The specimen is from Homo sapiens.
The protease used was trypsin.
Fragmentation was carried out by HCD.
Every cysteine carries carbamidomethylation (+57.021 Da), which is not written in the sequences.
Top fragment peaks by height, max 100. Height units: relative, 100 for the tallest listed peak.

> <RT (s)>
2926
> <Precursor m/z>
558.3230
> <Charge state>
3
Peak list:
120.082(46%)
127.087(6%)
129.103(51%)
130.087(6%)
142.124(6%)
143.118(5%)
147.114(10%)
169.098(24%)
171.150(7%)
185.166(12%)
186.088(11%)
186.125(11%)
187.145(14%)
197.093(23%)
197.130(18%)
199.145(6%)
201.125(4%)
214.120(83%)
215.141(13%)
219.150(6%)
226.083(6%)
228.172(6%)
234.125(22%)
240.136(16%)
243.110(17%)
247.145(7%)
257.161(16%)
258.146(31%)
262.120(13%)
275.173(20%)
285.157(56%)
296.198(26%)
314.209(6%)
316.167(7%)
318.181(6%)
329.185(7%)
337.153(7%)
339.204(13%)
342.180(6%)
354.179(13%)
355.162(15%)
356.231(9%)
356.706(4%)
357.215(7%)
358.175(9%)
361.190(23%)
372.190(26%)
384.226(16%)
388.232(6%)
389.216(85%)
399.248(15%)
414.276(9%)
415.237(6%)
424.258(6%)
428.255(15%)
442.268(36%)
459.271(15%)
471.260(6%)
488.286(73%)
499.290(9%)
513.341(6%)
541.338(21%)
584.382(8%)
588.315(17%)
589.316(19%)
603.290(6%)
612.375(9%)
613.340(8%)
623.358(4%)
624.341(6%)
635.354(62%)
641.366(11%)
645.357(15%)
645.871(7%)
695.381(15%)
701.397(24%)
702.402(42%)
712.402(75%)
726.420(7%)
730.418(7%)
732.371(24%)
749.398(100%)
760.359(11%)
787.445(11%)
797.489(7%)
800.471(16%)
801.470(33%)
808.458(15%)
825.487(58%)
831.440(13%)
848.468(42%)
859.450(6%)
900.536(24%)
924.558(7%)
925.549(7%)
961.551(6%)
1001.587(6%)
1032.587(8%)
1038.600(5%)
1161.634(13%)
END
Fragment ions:
147.114 y1
275.173 y2
389.216 y3
488.286 y4
635.354 y5
318.181 y5++
749.398 y6
848.468 y7
961.551 y8
1032.587 y9
1161.634 y10
730.418 y13++
787.445 y14++
214.120 b2
285.157 b3
384.226 b4
641.366 b6
712.402 b7
356.706 b7++
825.487 b8
924.558 b9
1038.600 b10
129.103 y1-H2O
130.087 y1-NH3
258.146 y2-NH3
372.190 y3-NH3
471.260 y4-NH3
732.371 y6-NH3
831.440 y7-NH3
197.093 b2-NH3
623.358 b6-H2O
624.341 b6-NH3
695.381 b7-NH3
808.458 b8-NH3
186.125 a2
257.161 a3
356.231 a4
797.489 a8
186.088 internal NA
219.150 internal FV-CO
228.172 internal VK
234.125 internal NF-CO
243.110 internal NQ
247.145 internal FV
262.120 internal NF
329.185 internal KEA
339.204 internal VKE-H2O
342.180 internal VNQ
357.215 internal VKE
361.190 internal VNF
428.255 internal AVKE
442.268 internal KEAI
120.082 immonium F
Top hit: VNAVKEAIVNFVNQK
Probability correct: 99%
Runners-up: none found
Modified residues: none
Cleavages seen: 14 of 14
Protein: Gamma-parvin (PARVG, Q9HBI0)
Taxon: Homo sapiens
Order not fixed by the main ion series: none